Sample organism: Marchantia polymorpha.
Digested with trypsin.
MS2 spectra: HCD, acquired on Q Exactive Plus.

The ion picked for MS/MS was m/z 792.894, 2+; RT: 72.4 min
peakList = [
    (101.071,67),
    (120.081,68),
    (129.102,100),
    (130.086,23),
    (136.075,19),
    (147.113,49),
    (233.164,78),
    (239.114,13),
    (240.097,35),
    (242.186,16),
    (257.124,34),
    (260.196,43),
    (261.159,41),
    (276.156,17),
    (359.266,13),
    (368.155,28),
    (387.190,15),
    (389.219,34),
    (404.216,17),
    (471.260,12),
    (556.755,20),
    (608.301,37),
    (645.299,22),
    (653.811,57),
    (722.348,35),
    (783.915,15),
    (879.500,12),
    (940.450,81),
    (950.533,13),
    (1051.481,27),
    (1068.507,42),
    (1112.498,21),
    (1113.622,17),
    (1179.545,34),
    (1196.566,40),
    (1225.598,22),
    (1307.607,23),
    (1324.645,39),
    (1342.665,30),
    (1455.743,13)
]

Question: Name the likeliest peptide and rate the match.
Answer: FLQQQFANGFQEK
Match confidence: 99%

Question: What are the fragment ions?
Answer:
- 129.102: y1-H2O
- 940.450: y8
- 233.164: a2
- 120.081: imm. F
- 101.071: imm. Q
- 653.811: y11-H2O++
- 147.113: y1
- 1068.507: y9
- 261.159: b2
- 1196.566: y10
- 1324.645: y11
- 608.301: y5
- 722.348: y6
- 389.219: b3
- 1179.545: y10-NH3
- 257.124: int. QQ
- 1051.481: y9-NH3
- 1307.607: y11-NH3
- 130.086: y1-NH3
- 404.216: y3
- 276.156: y2
- 387.190: y3-NH3

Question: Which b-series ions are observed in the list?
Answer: b2 and b3.